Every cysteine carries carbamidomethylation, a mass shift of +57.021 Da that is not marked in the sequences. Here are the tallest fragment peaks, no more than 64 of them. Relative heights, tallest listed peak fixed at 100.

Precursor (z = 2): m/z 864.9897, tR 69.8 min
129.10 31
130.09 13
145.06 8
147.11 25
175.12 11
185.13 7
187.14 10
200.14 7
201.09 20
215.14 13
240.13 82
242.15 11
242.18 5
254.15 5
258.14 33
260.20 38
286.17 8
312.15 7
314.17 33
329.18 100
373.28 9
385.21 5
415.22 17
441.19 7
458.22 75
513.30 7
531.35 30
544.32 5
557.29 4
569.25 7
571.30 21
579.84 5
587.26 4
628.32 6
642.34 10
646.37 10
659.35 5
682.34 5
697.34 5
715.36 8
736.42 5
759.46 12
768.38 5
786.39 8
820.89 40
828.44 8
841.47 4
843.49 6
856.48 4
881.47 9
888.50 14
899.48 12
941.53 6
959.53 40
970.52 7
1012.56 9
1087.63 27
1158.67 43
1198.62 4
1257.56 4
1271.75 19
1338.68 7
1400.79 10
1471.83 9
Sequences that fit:
1. [+43.0058]-TLAEIAKAELDGTILK - 99%
Modifications: carbamylation on the N-terminus
Elemental formula: C76H133N19O26
Calculated mass: 1727.9669 Da
Precursor error: -1.2 ppm
Share of listed intensity explained: 79%
From protein: Paraspeckle component 1 (PSPC1, Q8WXF1)
Measured neutral mass: 1727.965 Da
Residues whose order the peaks leave open: none
Peak assignments:
129.10 31 y1-H2O
130.09 13 y1-NH3
145.06 8 b1
147.11 25 y1
175.12 11 ?
185.13 7 int LA
187.14 10 int TI-CO
200.14 7 int AK
201.09 20 int AE
215.14 13 int TI
240.13 82 b2-H2O
242.15 11 ?
242.18 5 y2-H2O
254.15 5 ?
258.14 33 b2
260.20 38 y2
286.17 8 ?
312.15 7 ?
314.17 33 int LAE
329.18 100 b3
373.28 9 y3
385.21 5 int AEIA
415.22 17 ?
441.19 7 ?
458.22 75 b4
513.30 7 ?
531.35 30 y5
544.32 5 y10²⁺
557.29 4 ?
569.25 7 ?
571.30 21 b5
579.84 5 y11²⁺
587.26 4 ?
628.32 6 b12²⁺
642.34 10 b6
646.37 10 y6
659.35 5 ?
682.34 5 ?
697.34 5 ?
715.36 8 ?
736.42 5 y14²⁺
759.46 12 y7
768.38 5 ?
786.39 8 ?
820.89 40 ?
828.44 8 ?
841.47 4 b8
843.49 6 ?
856.48 4 p-NH3²⁺
881.47 9 ?
888.50 14 y8
899.48 12 ?
941.53 6 y9-H2O
959.53 40 y9
970.52 7 b9
1012.56 9 ?
1087.63 27 y10
1158.67 43 y11
1198.62 4 b11
1257.56 4 ?
1271.75 19 y12
1338.68 7 b13-H2O
1400.79 10 y13
1471.83 9 y14

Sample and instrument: The specimen is from Homo sapiens. Experimental condition: clinical group: histologically normal; time: fetal; material: heart; extract: basic reversed-phase peptide fractionation; method: basic reversed-phase fractionation, LTQ Orbitrap Elite; fraction: 13. The proteins had been digested by trypsin. How were the ions fragmented? By HCD.